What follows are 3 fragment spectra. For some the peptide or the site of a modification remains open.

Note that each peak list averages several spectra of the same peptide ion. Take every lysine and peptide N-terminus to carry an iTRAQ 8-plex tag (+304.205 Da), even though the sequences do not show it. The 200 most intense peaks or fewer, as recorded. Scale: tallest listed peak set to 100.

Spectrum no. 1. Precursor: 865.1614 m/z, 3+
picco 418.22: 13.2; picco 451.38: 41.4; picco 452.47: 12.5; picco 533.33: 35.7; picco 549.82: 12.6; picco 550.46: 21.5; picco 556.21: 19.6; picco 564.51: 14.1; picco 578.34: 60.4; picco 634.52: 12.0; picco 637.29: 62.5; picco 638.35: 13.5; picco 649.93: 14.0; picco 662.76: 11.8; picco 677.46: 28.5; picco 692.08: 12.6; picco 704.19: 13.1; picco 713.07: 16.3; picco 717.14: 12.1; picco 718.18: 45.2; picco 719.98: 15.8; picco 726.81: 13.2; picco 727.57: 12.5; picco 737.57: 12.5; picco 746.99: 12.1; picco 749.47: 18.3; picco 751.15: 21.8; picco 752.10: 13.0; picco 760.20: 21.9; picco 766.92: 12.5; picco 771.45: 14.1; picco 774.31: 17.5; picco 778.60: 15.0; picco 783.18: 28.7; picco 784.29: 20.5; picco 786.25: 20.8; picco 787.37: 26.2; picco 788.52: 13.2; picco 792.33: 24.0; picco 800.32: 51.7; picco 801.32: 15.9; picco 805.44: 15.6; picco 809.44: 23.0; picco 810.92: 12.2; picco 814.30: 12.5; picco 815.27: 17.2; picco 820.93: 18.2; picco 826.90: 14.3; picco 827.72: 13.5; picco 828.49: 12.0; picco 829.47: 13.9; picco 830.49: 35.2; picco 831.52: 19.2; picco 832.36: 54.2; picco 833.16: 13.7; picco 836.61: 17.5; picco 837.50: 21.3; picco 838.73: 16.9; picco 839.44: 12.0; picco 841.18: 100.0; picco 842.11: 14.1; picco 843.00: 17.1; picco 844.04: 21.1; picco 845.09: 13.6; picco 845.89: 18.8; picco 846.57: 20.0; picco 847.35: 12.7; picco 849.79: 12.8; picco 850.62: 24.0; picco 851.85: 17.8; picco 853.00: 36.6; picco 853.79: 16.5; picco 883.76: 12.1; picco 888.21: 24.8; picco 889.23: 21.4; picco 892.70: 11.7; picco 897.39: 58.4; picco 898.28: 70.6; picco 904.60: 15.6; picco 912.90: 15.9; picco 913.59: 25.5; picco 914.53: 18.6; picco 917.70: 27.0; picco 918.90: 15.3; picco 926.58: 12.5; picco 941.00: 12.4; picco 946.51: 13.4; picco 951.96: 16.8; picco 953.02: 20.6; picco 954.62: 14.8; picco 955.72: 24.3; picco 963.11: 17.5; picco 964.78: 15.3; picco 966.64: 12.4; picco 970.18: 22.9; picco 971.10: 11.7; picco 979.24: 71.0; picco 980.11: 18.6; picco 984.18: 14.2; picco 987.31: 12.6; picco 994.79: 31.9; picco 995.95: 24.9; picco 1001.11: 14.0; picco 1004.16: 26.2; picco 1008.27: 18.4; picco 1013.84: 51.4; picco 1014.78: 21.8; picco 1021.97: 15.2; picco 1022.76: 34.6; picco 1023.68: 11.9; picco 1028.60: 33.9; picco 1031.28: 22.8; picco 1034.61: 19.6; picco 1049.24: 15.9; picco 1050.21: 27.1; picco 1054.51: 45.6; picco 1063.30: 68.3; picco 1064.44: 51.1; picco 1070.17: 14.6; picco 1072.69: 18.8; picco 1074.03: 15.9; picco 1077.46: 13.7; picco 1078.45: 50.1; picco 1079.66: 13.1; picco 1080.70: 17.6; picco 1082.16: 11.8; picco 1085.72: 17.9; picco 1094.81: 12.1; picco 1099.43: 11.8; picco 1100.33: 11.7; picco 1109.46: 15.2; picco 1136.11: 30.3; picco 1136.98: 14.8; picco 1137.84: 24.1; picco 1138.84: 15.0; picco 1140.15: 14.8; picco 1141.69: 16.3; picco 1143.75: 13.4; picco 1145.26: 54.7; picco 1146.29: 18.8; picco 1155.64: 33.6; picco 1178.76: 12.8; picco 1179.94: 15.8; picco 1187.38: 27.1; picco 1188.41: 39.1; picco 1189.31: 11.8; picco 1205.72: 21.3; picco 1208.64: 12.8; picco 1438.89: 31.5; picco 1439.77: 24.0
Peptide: IDEAIAHTPTVIDLYSVK
Confidence: confident, 99%
Matched intensity: 25% | Protein match: N-terminal acetyltransferase A complex auxiliary subunit NAA15 (NAA15, Q8VZM1) | Taxon: Arabidopsis thaliana
Peak assignments:
451.38  y1
550.46  y2
637.29  y3
913.59  y5
1028.60  y6
1141.69  y7
1438.89  y10
719.98  y10^2
966.64  y15^2
1031.28  y16^2
418.22  b1
533.33  b2
846.57  b5
1054.51  b7
1155.64  b8
578.34  b8^2
677.46  b10^2
841.18  b13^2
897.39  b14^2
979.24  b15^2
1022.76  b16^2
452.47  y1 iso1
638.35  y3 iso1
914.53  y5 iso1
1439.77  y10 iso1

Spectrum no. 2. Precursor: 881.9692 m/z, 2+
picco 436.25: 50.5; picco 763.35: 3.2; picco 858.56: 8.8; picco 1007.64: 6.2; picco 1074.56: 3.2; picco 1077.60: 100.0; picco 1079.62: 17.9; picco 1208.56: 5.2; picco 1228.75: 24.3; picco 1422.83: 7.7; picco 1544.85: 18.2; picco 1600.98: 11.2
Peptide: MTPNITDITEPAR
Confidence: possible, 60%
Lower-ranked matches: none of these [possible, 40%]
Peak assignments:
436.25  b1
1077.60  b7
1208.56  y11-18

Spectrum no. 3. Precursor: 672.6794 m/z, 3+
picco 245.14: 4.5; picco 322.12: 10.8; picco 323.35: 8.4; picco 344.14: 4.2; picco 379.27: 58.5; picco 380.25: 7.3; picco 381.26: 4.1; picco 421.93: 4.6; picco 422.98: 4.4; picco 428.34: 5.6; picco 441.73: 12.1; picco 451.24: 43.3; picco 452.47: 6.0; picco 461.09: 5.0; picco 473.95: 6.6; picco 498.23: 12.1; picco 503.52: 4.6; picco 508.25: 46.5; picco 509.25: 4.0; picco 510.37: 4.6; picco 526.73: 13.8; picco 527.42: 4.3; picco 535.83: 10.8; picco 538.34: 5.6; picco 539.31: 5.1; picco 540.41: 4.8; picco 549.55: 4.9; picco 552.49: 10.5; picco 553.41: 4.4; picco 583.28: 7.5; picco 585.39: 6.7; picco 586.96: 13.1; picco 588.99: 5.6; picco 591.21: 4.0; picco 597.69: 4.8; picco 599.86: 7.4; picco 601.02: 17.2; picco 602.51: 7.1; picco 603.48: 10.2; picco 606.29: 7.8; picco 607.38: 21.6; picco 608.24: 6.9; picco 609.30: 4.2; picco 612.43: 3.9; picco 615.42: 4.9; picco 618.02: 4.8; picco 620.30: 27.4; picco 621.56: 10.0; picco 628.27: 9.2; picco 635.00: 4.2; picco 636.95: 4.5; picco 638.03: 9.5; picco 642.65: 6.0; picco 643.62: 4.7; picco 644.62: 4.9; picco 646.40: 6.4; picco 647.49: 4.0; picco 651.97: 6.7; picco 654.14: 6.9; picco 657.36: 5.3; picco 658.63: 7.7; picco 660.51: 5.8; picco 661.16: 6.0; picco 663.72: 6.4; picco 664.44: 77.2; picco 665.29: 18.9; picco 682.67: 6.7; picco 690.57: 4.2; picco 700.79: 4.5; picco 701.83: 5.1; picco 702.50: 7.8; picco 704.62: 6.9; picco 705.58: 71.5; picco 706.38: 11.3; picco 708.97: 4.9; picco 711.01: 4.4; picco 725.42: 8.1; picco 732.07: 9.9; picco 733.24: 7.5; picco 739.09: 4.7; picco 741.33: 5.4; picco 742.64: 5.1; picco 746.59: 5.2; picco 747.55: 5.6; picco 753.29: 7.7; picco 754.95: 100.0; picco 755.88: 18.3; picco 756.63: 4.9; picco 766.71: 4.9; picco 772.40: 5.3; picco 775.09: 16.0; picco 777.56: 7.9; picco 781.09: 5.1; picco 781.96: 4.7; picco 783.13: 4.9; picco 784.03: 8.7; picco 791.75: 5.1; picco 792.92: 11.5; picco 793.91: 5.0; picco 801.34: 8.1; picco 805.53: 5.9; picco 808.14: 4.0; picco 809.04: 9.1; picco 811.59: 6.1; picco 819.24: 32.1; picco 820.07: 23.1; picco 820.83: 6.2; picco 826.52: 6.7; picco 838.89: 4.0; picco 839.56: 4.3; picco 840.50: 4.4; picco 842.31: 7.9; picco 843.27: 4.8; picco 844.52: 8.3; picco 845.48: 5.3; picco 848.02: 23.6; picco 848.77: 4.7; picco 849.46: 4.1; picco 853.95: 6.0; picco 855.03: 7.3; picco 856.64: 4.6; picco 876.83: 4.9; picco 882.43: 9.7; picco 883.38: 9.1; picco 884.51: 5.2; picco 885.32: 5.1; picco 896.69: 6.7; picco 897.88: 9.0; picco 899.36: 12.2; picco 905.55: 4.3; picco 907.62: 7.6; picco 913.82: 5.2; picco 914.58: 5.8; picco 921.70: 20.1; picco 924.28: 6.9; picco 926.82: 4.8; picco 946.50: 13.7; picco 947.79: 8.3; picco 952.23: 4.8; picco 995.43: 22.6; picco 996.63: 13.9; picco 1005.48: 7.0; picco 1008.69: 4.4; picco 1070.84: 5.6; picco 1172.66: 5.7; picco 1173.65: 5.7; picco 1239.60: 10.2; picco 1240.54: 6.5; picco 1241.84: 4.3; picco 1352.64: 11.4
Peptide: MM(ox)WLIDELGVEGFR
Confidence: possible, 45%
Lower-ranked matches: M(ox)MWLIDELGVEGFR [possible, 45%]; MMW(ox)LIDELGVEGFR [unlikely, 5%]
Protein match: Ferredoxin--nitrite reductase, chloroplastic (NIR1, Q39161) | Taxon: Arabidopsis thaliana
Peak assignments under the best match:
322.12  y2
379.27  y3
508.25  y4
607.38  y5
664.44  y6
777.56  y7
583.28  b2
882.43  b4
1239.60  b7
620.30  b7^2
1352.64  b8
705.58  b9^2
754.95  b10^2
819.24  b11^2
848.02  b12^2
921.70  b13^2
646.40  y6-18
380.25  y3 iso1
509.25  y4 iso1
608.24  y5 iso1
665.29  y6 iso1
1240.54  b7 iso1

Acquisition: The sample derives from Arabidopsis thaliana. MS2 fragmentation method: CID. MS2 resolution: low (0.5 m/z tolerance).